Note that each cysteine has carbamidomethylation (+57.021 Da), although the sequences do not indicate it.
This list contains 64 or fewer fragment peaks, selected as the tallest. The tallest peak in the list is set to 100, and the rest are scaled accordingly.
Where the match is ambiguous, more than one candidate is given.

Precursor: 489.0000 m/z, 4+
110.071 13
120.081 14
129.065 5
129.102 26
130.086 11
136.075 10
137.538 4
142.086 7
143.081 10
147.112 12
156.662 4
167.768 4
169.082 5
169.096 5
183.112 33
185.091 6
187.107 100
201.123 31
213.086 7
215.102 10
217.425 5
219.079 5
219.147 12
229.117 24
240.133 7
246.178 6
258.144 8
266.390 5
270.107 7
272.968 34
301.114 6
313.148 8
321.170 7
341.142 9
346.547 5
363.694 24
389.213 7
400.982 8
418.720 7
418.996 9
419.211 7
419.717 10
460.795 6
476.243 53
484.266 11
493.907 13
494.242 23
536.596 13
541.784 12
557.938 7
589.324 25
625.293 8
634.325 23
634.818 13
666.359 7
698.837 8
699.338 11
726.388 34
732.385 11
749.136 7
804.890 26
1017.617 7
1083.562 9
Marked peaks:
- 110.071: imm(H)
- 129.102: y1-H2O
- 130.086: y1-NH3
- 147.112: y1
- 201.123: a2
- 229.117: b2
- 258.144: y2-NH3
- 301.114: internal-GQD
- 363.694: y6 2+
- 389.213: y3
- 418.720: y7-H2O 2+
- 419.211: y7-NH3 2+
- 476.243: y4
- 484.266: y8 2+
- 541.784: y9 2+
- 589.324: y5
- 634.325: y11 2+
- 698.837: y12 2+
- 699.338: y12 2+ M+1
- 726.388: y6
- 804.890: y15-NH3 2+
Top candidate: LDVGATEGQDLQHISNQK
Certainty: probable, 90%
PTMs: none; Calculated monoisotopic mass: 1951.9599 Da; Precursor error: +5.6 ppm; Species: Homo sapiens; Precursor neutral mass: 1951.971 Da

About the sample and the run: The sample analysed here came from Homo sapiens. Proteolytic enzyme: trypsin. For these spectra the fragmentation method was HCD.